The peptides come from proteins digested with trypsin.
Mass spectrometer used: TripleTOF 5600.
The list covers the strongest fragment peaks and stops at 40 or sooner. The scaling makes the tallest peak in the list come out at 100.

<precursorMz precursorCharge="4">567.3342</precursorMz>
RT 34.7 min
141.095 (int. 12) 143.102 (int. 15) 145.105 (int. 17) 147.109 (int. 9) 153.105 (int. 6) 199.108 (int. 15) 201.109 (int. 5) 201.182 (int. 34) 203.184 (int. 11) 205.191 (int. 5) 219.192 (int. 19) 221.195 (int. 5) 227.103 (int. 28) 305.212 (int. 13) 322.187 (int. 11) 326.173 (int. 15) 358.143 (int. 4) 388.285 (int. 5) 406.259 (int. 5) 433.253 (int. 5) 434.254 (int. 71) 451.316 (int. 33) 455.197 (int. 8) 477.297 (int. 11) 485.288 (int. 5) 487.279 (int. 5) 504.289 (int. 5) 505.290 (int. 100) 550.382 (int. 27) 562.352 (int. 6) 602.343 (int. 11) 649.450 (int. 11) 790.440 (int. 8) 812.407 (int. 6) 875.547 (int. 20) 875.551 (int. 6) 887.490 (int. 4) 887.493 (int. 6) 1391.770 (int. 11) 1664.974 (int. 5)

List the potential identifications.
  [+304.2054]-EAPPMEK[+304.2054]PEVVK[+304.2054] [99%]

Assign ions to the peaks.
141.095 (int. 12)[?] 143.102 (int. 15)[?] 145.105 (int. 17)[?] 147.109 (int. 9)[?] 153.105 (int. 6)[?] 199.108 (int. 15)[PE-CO internal] 201.109 (int. 5)[?] 201.182 (int. 34)[?] 203.184 (int. 11)[?] 205.191 (int. 5)[?] 219.192 (int. 19)[?] 221.195 (int. 5)[?] 227.103 (int. 28)[PE internal] 305.212 (int. 13)[cleaved tag] 322.187 (int. 11)[?] 326.173 (int. 15)[?] 358.143 (int. 4)[PME internal] 388.285 (int. 5)[?] 406.259 (int. 5)[a1] 433.253 (int. 5)[?] 434.254 (int. 71)[b1] 451.316 (int. 33)[y1] 455.197 (int. 8)[PPME internal] 477.297 (int. 11)[a2] 485.288 (int. 5)[?] 487.279 (int. 5)[b2-H2O] 504.289 (int. 5)[?] 505.290 (int. 100)[b2] 550.382 (int. 27)[y2] 562.352 (int. 6)[EK[+304.2054] internal] 602.343 (int. 11)[b3] 649.450 (int. 11)[y3] 790.440 (int. 8)[PMEK[+304.2054] internal] 812.407 (int. 6)[?] 875.547 (int. 20)[?] 875.551 (int. 6)[y5] 887.490 (int. 4)[?] 887.493 (int. 6)[PPMEK[+304.2054] internal] 1391.770 (int. 11)[b7] 1664.974 (int. 5)[y9]

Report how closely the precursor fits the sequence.
Against the calculated m/z of 567.3365, the error is -4.1 ppm.

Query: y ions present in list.
y1, y2, y3, y5 and y9.

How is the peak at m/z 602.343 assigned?
The signal at m/z 602.343 is annotated b3: the first 3 residues (EAP), charge 1+.